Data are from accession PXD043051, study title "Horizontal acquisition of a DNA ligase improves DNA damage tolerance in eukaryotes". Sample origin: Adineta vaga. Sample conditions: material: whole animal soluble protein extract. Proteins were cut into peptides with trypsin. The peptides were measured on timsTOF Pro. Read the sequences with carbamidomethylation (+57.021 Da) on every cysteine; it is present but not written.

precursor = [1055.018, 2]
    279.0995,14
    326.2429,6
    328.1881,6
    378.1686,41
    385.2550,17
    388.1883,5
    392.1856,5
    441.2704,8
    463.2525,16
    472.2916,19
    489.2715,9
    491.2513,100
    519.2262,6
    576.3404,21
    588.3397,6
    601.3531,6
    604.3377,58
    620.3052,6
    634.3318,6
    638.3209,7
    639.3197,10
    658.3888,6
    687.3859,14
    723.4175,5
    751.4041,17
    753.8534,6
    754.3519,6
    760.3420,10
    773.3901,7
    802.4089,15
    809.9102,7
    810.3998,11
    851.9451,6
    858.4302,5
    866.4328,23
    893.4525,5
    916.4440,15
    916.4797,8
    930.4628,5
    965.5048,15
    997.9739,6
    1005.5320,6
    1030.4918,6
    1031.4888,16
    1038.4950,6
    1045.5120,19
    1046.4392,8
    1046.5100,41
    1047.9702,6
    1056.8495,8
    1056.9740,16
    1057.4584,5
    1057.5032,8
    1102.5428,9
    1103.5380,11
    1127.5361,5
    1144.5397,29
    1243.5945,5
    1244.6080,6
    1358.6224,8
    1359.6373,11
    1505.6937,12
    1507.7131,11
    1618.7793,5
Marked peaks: b2 at 279.10 | int. VII at 326.24 | int. DVI at 328.19 | b3 at 378.17 | y3 at 385.26 | int. DVII at 441.27 | y4 at 472.29 | int. IIFD at 489.27 | b4 at 491.25 | a5 at 576.34 | b5 at 604.34 | y6 at 687.39 | b6 at 751.40 | y7 at 802.41 | y14^2 at 809.91 | b7 at 866.43 | y8 at 916.44 | b8 at 965.50 | y9 at 1030.49 | prec-17^2 at 1046.51 | y10 at 1144.54 | y11 at 1243.59 | y11 M+1 at 1244.61 | y12 at 1358.62 | y12 M+1 at 1359.64 | y13 at 1505.69 | y14 at 1618.78
Proposed sequence: YDVIIFDVNNNDSQSPLR - 0.99
Matched intensity: 65%
Cleavages seen: 13 of 17
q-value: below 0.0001
Observed mass: 2108.021 Da